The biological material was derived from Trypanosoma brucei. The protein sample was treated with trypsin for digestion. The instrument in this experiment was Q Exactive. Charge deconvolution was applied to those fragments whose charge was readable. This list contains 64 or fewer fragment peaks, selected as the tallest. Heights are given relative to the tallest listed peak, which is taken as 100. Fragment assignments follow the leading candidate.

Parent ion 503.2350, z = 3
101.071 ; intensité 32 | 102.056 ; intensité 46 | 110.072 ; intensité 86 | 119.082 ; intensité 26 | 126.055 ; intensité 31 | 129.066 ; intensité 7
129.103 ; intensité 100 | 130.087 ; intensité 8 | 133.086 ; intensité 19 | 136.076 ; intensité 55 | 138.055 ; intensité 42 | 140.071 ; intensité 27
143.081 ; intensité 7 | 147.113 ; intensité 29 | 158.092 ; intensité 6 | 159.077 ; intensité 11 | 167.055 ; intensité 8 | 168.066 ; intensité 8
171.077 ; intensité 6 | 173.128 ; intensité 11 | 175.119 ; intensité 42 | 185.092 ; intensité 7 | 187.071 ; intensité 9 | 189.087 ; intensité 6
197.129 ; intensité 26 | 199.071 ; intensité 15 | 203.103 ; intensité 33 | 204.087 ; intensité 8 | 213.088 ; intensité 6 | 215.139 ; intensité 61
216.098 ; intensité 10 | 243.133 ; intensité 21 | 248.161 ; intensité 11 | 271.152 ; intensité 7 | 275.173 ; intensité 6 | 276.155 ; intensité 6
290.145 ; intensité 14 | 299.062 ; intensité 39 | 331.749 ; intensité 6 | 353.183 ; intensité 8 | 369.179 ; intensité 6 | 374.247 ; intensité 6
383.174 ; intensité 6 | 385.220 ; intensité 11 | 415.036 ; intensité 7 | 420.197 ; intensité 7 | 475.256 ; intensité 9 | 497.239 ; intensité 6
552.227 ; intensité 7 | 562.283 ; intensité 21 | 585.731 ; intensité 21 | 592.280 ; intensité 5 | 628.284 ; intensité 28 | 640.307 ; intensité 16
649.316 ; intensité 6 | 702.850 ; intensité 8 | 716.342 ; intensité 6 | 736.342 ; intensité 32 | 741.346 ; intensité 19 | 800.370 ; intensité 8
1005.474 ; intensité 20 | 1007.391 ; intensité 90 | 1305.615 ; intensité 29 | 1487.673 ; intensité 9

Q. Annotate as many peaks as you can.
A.
y1 +K: 147.113
y2 +E: 276.155
y5 +GAA: 475.256
y6 +S: 562.283
y7 +S: 649.316
y8 +S: 736.342
b2 +EL: 243.133
y1-H2O: 129.103
y1-NH3: 130.087
b3-H2O: 353.183
a1: 102.056
a2: 215.139
imm. Q: 101.071

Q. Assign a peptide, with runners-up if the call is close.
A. ELQSQGESSSGAAEK (very strong)

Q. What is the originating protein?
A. Heat shock protein, mitochondrial, putative (Tb11.02.0250, Q386P5), residues 221 to 235.

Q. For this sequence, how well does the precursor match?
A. That is an error of +2.2 ppm, since the calculated m/z is 503.2339.

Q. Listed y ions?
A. y1, y2, y5, y6, y7 and y8.